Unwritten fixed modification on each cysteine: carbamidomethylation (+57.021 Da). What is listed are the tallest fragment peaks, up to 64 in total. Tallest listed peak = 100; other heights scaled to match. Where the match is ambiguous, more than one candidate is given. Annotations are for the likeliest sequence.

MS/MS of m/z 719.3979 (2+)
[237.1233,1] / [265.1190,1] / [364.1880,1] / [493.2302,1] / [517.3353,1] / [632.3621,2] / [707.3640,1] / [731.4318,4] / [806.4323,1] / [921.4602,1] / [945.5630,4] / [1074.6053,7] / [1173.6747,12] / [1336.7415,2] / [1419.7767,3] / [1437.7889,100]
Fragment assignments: 517.3353 is y4, 632.3621 is y5, 731.4318 is y6, 945.5630 is y7, 1074.6053 is y8, 1173.6747 is y9, 1336.7415 is y10, 265.1190 is b2, 364.1880 is b3, 493.2302 is b4, 707.3640 is b5, 806.4323 is b6, 921.4602 is b7, 237.1233 is a2, 1437.7889 is p
Top candidate: TYVEK[hydroxyisobutyryl]VDELKK
Probability correct: 90%
Chemical formula: C65H108N14O22 | Calculated monoisotopic mass: 1436.7763 Da | Error: +3.5 ppm | Source protein: Acyl-CoA-binding protein (Dbi, P31786) | Position in protein: 73-83 | Taxon: Mus musculus | Order not shown by the fragments: E8-K11

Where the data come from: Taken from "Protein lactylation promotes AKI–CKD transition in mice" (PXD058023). The sample material stems from Mus musculus. Experimental condition: material: kidney. Protease used: trypsin. Recorded on timsTOF Pro. Fragments with a clear isotope pattern were recalculated as singly charged ions.